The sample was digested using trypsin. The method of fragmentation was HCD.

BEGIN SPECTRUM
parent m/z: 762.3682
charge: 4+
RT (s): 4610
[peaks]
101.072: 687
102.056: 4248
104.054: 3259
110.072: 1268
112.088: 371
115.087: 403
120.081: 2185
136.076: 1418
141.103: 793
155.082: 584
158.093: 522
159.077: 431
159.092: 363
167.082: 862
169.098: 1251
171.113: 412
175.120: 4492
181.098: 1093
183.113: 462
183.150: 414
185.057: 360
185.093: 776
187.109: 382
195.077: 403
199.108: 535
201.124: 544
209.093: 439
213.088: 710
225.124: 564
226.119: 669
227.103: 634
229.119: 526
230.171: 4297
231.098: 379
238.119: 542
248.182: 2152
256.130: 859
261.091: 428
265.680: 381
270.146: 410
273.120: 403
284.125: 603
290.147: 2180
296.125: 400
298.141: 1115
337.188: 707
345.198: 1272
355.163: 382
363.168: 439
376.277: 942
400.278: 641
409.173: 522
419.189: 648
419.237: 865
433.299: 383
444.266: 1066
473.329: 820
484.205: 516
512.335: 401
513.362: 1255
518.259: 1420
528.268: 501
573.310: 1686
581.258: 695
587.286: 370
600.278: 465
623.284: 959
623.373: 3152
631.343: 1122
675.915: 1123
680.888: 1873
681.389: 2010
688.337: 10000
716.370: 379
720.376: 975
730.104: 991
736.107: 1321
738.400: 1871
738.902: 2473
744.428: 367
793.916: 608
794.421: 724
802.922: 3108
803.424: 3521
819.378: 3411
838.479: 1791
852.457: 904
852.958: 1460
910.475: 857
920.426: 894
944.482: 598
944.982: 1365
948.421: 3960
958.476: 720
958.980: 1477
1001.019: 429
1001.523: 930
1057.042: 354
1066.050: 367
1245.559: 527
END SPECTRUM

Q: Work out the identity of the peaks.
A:
- 175.120: y1 +R
- 290.147: y2 +D
- 419.189: y3 +E
- 518.259: y4 +V
- 631.343: y5 +I
- 744.428: y6 +I
- 623.373: y9++ +GSK(tmt)
- 680.888: y10++ +D
- 738.400: y11++ +D
- 802.922: y12++ +E
- 852.457: y13++ +V
- 345.198: b1 +(tmt)-D
- 444.266: b2 +V
- 573.310: b3 +E
- 688.337: b4 +D
- 819.378: b5 +M
- 948.421: b6 +E
- 158.093: y1-NH3
- 273.120: y2-NH3
- 793.916: y12-H2O++
- 944.482: y15-H3PO4++
- 1001.019: y16-H3PO4++
- 1245.559: b9-H3PO4
- 920.426: a6
- 201.124: internal VE-CO
- 229.119: internal VE
- 261.091: internal ME
- 102.056: immonium E
- 104.054: immonium M
- 112.088: immonium R-NH3
- 230.171: cleaved tag
- 681.389: y10++ M+1
- 738.902: y11++ M+1
- 794.421: y12-H2O++ M+1
- 803.424: y12++ M+1
- 852.958: y13++ M+1
- 1001.523: y16-H3PO4++ M+1

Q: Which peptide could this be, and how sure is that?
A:
- (tmt)-DVEDMELS(ph)DVEDDGSK(tmt)IIVEDR	very strong

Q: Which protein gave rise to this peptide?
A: Regulation of nuclear pre-mRNA domain-containing protein 2 (Rprd2, Q6NXI6), residues 385 to 406.

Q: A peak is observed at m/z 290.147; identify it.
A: That's y2 at m/z 290.147, in other words the last 2 residues (DR), charge 1+.

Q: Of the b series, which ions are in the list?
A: b1, b2, b3, b4, b5 and b6.

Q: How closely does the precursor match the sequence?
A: The calculated value is m/z 762.3609, and the resulting error is +9.6 ppm.